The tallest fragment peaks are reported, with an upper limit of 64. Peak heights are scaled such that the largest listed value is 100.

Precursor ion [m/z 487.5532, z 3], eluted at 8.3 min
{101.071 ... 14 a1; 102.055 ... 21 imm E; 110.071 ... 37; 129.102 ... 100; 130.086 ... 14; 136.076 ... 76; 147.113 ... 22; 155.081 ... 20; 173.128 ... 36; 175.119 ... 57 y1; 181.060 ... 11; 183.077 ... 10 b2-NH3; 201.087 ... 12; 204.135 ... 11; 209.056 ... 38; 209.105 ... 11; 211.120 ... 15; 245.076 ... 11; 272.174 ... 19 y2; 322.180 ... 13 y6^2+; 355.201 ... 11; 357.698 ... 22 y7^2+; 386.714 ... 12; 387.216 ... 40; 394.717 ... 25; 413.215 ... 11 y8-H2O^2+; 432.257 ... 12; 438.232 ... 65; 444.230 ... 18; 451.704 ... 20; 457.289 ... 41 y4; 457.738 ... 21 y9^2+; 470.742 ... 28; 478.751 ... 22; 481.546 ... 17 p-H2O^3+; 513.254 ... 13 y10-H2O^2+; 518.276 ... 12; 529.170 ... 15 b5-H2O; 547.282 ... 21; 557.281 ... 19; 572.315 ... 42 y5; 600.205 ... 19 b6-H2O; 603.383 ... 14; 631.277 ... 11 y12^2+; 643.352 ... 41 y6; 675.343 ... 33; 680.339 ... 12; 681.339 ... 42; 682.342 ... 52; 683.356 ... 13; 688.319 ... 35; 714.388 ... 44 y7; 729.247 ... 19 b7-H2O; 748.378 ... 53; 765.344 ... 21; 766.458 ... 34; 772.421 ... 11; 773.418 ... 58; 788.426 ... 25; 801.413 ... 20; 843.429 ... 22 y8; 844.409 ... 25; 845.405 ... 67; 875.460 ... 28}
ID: QACDEAEAADGKPR
Reliability: confident, 99%
Modified residues: none
Formula: C57H93N19O24S
Theoretical neutral mass: 1459.6362 Da
Precursor mass error: +1.1 ppm
Share of listed intensity explained: 27%
Cleavages seen: 9 of 13
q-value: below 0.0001
Order not shown by the fragments: Q1-A2, C3-E5, G11-K12

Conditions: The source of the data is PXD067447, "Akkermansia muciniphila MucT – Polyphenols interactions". Taxon: Akkermansia muciniphila ATCC BAA-835. Sample details: strain: MucT (ATCC BAA-835); material: cells; medium: basal medium; treatment: vehicle control; time: 12 h. The protease here was trypsin. The fragmentation method was HCD, and the measurements were made on Orbitrap Exploris 480.